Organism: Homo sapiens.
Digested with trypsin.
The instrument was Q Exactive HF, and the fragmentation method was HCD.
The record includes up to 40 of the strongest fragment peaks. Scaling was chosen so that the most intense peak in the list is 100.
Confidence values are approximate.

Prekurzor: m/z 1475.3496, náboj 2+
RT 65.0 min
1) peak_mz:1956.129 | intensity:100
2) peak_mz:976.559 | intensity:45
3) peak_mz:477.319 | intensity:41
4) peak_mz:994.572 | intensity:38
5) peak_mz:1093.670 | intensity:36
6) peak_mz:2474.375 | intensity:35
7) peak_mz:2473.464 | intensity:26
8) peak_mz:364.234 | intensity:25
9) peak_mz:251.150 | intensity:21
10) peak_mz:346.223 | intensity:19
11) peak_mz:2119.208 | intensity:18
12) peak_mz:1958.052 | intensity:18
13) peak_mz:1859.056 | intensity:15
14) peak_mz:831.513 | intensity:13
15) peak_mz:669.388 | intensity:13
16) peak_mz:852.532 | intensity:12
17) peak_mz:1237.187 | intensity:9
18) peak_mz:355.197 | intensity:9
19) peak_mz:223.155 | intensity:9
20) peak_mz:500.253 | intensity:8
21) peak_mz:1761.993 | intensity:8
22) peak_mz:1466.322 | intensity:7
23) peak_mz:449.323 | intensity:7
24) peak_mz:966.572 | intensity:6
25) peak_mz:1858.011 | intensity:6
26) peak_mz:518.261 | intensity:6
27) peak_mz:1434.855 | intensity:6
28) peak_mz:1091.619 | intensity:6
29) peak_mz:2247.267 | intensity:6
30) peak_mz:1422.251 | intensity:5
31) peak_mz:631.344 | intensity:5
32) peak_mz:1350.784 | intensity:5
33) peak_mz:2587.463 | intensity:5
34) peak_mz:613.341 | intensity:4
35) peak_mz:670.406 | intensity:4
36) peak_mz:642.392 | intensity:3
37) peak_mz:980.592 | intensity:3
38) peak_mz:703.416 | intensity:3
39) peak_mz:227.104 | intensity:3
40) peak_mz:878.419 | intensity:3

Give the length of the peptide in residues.
A total of 26 residues.

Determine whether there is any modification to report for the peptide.
No, nothing to report.

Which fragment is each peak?
ion	m/z
a2+	223.16
PE internal	227.10
b2+	251.15
b3-H2O+	346.22
PEK internal	355.20
b3+	364.23
a4+	449.32
b4+	477.32
PEKY internal	518.26
y6+	642.39
b6+	703.42
b7+	831.51
y8+	852.53
a8+	966.57
b8-H2O+	976.56
y9+	980.59
b8+	994.57
b9+	1091.62
y10+	1093.67
y22++	1237.19
y13+	1434.86
prec-H2O++	1466.32
y16+	1761.99
y17+	1859.06
y18+	1956.13
y19+	2119.21
y20+	2247.27

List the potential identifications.
1. HLILPEKYPPPTELLDLQPLPVSALR: 0.99

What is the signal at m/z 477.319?
m/z 477.319 is b4+: the first 4 residues (HLIL), charge 1+.

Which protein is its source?
U5 small nuclear ribonucleoprotein 200 kDa helicase (SNRNP200, O75643), residues 1288 to 1313.

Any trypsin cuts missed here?
Cleavage was missed after K7, for a total of 1.